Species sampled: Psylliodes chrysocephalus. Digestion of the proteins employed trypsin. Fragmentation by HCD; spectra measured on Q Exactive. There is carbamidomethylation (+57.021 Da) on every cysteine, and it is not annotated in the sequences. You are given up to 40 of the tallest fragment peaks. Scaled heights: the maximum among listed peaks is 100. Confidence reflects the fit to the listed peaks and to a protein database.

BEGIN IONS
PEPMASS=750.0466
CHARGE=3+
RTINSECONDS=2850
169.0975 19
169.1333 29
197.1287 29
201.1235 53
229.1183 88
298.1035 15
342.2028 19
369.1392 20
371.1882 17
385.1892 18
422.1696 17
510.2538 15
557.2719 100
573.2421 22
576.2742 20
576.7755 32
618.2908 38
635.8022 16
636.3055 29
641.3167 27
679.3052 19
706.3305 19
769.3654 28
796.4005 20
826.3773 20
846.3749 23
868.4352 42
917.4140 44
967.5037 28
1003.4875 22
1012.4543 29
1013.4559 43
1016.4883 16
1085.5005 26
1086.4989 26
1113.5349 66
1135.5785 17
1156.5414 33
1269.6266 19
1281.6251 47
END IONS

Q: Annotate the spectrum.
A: 169.10 int. PA, 169.13 int. PV-CO, 197.13 int. PV, 422.17 y3, 557.27 y10(2+), 573.24 b5, 618.29 y5, 641.32 y12(2+), 769.37 b7, 846.37 y7, 868.44 b8, 917.41 y8, 967.50 b9, 1016.49 y9, 1113.53 y10, 1281.63 y12

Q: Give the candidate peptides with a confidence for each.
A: IGNCQPVVVPAPVANNPVCDK
P(correct): 99%

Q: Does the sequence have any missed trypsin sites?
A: None.

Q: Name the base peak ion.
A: Ion: y10(2+). m/z: 557.2719. Corresponds to the last 10 residues (PVANNPVCDK), charge 2+.

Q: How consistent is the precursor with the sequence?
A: Calculated m/z 750.0453 implies an error of +1.8 ppm.

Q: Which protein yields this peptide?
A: Apolipophorin (PSYICH_LOCUS3168, A0A9P0CET2), residues 2962 to 2982.